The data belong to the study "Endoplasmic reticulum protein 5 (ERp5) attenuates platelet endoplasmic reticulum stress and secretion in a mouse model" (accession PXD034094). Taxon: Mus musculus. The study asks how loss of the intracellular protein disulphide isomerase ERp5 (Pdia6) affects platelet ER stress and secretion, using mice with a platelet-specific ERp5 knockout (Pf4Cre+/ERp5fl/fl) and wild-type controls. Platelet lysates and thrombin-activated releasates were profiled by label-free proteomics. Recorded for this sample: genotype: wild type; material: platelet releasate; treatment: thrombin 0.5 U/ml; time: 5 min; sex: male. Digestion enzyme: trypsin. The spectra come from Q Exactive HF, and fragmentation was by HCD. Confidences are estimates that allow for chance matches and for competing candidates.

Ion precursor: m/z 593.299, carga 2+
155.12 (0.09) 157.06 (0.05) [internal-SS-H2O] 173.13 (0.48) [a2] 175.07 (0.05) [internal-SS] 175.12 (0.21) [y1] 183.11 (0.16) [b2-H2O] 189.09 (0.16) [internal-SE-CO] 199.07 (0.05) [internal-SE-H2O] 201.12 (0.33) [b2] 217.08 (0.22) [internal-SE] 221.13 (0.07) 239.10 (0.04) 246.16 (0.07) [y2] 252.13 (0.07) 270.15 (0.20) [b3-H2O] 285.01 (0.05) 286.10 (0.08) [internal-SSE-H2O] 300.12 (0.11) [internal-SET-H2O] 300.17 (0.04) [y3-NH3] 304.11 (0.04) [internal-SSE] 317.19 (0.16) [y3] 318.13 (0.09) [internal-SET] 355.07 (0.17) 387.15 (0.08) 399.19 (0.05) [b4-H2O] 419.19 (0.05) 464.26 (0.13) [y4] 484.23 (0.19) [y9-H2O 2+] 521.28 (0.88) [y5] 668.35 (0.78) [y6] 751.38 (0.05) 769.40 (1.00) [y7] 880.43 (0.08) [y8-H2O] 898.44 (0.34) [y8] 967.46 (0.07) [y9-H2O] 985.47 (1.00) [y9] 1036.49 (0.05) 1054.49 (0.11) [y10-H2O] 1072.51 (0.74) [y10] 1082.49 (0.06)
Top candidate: LSSETFGFAAR, 0.99
Mods: none; Molecular formula: C53H80N14O17; Intensity explained: 91%; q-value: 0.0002; Protein match: von Willebrand factor (Vwf, Q8CIZ8); Residues: 129-139; Order taken from the database: none